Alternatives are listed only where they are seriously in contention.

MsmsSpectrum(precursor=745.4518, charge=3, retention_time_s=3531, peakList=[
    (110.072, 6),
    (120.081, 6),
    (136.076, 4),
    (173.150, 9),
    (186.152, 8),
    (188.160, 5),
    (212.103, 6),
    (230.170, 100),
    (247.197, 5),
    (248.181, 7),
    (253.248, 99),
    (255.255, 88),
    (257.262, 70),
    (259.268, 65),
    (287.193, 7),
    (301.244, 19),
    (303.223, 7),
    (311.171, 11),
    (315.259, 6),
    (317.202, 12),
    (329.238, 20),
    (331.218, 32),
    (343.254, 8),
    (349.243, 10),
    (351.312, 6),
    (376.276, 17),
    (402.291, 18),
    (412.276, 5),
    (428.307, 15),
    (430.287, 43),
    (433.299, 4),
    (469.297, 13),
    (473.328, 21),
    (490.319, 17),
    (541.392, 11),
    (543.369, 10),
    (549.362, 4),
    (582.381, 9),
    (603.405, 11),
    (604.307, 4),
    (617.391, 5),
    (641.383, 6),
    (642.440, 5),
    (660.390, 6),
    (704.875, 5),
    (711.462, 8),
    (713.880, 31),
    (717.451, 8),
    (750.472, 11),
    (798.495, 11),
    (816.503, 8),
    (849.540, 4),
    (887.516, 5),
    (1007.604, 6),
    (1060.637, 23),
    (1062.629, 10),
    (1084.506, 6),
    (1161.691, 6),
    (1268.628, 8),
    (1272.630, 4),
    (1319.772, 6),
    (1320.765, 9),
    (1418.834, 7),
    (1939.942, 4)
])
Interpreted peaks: 376.276 y1 | 473.328 y2 | 1062.629 y7 | 1161.691 y8 | 1319.772 y10 | 660.390 y10²⁺ | 1418.834 y11 | 329.238 b1 | 428.307 b2 | 541.392 b3 | 642.440 b4 | 816.503 b6 | 711.462 b5-H2O | 798.495 b6-H2O | 301.244 a1 | 120.081 imm. F | 230.170 whole tag
Possible identities: {"(+229.16)-VVLTSSVSAVAFNTRPK(+229.16)": 0.99}
Molecular formula: C95[13C]8H174N24[15N]2O28
Calculated mass: 2233.3200 Da
Intensity explained: 27%
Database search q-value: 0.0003
Source protein: NAD-dependent epimerase/dehydratase domain-containing protein (KIW84_043819, A0A9D5APK9)

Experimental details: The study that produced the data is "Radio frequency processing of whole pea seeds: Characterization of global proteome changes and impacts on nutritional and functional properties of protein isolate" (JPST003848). Origin (species): Lathyrus oleraceus subsp. oleraceus. Conditions of this sample: material: seed protein isolate. Proteins were subjected to digestion with trypsin. The instrument in this experiment was Q Exactive.